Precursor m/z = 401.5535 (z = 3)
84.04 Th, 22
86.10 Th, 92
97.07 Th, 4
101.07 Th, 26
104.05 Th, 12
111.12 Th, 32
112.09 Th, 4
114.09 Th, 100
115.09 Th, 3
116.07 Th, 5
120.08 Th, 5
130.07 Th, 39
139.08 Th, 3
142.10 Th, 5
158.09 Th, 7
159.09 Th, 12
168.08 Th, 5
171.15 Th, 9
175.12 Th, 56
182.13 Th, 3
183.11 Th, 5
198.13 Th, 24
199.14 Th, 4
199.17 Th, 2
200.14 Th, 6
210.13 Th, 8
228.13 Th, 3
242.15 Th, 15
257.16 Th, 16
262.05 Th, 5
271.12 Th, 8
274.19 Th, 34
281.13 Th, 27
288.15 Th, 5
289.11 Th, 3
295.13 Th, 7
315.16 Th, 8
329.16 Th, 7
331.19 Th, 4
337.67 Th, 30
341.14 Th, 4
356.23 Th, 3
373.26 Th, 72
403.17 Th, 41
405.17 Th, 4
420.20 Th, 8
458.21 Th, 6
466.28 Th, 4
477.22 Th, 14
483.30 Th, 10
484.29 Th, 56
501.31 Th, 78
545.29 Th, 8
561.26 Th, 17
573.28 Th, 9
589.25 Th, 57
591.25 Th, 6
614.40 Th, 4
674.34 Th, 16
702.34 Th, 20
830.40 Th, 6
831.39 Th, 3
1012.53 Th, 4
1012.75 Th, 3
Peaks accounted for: 175.12 (y1); 274.19 (y2); 373.26 (y3); 501.31 (y4); 614.40 (y5); 288.15 (b2); 403.17 (b3); 589.25 (b4); 295.13 (b4 2+); 702.34 (b5); 830.40 (b6); 158.09 (y1-NH3); 257.16 (y2-NH3); 356.23 (y3-NH3); 483.30 (y4-H2O); 484.29 (y4-NH3); 271.12 (b2-NH3); 561.26 (a4); 674.34 (a5); 171.15 (internal VV-CO); 199.14 (internal VV); 200.14 (internal QV-CO); 228.13 (internal QV); 458.21 (internal RDW); 84.04 (imm(Q-NH3)); 86.10 (imm(L/I)); 101.07 (imm(Q)); 104.05 (imm(M)); 112.09 (imm(R-NH3)); 159.09 (imm(W))
Top hit: MRDWLQVVR
Match confidence: high, 99%
Elemental formula: C53H87N17O13S | Error: -0.3 ppm | Explained intensity: 64% | Observed mass: 1201.639 Da | Order not shown by the fragments: M1-R2

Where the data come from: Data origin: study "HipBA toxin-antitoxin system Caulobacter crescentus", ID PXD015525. Taxon: Caulobacter vibrioides NA1000. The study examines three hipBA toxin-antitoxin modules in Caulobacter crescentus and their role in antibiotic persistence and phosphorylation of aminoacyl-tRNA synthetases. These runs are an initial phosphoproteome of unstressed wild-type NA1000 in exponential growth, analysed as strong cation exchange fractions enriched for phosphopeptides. Conditions of this sample: strain: NA1000; material: cells; genotype: wild type; time: exponential phase; medium: PYE; extract: SCX fraction, IMAC phosphopeptide enrichment. Protease: trypsin. Measured on Q Exactive (HCD).